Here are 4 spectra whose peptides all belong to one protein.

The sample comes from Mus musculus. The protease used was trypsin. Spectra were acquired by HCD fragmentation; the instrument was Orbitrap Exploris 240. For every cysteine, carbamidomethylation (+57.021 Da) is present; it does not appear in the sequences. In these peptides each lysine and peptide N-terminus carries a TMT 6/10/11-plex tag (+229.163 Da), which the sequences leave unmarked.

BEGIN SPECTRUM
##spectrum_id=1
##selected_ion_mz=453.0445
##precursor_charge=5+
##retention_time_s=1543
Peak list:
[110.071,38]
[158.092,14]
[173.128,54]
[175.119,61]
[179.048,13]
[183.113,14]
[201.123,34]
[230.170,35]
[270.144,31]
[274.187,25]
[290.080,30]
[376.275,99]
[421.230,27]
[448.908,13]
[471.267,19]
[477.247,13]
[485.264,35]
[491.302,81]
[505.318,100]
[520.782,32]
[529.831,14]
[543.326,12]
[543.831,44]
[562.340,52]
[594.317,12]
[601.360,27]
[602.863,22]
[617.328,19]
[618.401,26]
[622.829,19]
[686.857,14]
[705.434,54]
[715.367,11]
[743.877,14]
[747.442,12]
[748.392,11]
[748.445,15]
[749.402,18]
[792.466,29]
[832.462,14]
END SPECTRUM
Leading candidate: LGHGTHHAFGQGGNVADK
Confidence: 0.99
Not ruled out: none close
Peak assignments: immonium H (110.071), intact tag (230.170), y1 (376.275), b12^3+ (477.247), b7^2+ (485.264), y2 (491.302), b8^2+ (520.782), y3 (562.340), b9^2+ (594.317), b10^2+ (622.829), b11^2+ (686.857), b12^2+ (715.367), b13^2+ (743.877), b6 (832.462)

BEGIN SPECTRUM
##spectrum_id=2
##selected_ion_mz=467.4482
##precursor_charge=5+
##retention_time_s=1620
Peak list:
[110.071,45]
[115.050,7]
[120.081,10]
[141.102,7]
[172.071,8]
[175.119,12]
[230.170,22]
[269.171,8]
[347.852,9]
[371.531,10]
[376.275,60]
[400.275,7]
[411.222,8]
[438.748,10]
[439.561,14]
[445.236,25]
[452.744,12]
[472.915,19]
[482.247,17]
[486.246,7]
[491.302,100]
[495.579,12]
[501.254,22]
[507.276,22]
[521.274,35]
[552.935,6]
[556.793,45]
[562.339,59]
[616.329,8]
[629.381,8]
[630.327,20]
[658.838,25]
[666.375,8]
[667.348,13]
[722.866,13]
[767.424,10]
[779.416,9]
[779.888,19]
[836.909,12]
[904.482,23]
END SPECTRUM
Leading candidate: LGHETHHAFGQGGNVADK
Confidence: 0.99
Not ruled out: none close
Peak assignments: immonium H (110.071), int. GG (115.050), immonium F (120.081), int. GN (172.071), intact tag (230.170), b3^2+ (269.171), b7^3+ (347.852), b8^3+ (371.531), y1 (376.275), b2 (400.275), b10^3+ (439.561), b6^2+ (452.744), b11^3+ (482.247), y2 (491.302), b12^3+ (501.254), b7^2+ (521.274), b8^2+ (556.793), y3 (562.339), b9^2+ (630.327), b10^2+ (658.838), b4 (666.375), b11^2+ (722.866), b5 (767.424), b13^2+ (779.888), b14^2+ (836.909), b6 (904.482)

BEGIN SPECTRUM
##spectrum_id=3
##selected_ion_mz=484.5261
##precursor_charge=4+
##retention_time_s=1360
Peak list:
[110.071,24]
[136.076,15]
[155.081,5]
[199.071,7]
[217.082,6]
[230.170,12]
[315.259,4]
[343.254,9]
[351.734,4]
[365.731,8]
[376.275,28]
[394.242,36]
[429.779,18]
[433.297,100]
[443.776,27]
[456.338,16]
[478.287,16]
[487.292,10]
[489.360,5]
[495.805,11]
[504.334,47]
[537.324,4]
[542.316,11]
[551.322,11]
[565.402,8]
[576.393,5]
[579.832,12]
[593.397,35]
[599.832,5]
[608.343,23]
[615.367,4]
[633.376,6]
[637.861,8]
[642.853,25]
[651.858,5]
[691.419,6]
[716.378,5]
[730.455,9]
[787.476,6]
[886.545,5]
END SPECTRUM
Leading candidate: IIHHGVSQGGSEAGK
Confidence: 0.99
Not ruled out: none close
Peak assignments: immonium H (110.071), int. SE-18 (199.071), int. SE (217.082), intact tag (230.170), a1 (315.259), b1 (343.254), b4^2+ (365.731), y1 (376.275), b5^2+ (394.242), y2 (433.297), b6^2+ (443.776), b2 (456.338), b7-18^2+ (478.287), b7^2+ (487.292), y3 (504.334), b8-18^2+ (542.316), b8^2+ (551.322), a3 (565.402), b9^2+ (579.832), b3 (593.397), b10-17^2+ (599.832), b10^2+ (608.343), y4-18 (615.367), y4 (633.376), b11-18^2+ (642.853), b11^2+ (651.858), b12^2+ (716.378), b4 (730.455), b5 (787.476), b6 (886.545)

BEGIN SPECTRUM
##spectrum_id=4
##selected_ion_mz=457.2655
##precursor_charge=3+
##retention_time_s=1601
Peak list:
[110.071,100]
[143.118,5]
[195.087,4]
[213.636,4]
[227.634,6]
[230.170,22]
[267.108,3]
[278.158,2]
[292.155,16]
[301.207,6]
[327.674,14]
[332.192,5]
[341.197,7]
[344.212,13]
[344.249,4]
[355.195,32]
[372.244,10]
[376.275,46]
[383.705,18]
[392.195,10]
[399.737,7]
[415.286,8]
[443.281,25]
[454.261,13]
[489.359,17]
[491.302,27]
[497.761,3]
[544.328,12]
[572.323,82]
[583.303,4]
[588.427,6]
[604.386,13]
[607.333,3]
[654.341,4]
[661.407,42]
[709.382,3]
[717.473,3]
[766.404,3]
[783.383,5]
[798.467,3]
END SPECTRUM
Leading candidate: NVEHGLDK
Confidence: 0.99
Not ruled out: none close
Peak assignments: immonium H (110.071), int. HG (195.087), intact tag (230.170), int. EH (267.108), b1 (344.212), b4^2+ (355.195), y1 (376.275), b5^2+ (383.705), y5^2+ (399.737), a2 (415.286), b2 (443.281), y2 (491.302), b7^2+ (497.761), a3 (544.328), b3 (572.323), y3 (604.386), y4 (661.407), b4 (709.382), b5 (766.404), y5 (798.467)

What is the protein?
Suprabasin (Sbsn, Q8CIT9).

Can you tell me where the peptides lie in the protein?
NVEHGLDK (82-89), IIHHGVSQGGSEAGK (126-140), LGHETHHAFGQGGNVADK (177-194), LGHGTHHAFGQGGNVADK (205-222).

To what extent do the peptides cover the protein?
59 out of 700 residues (8%).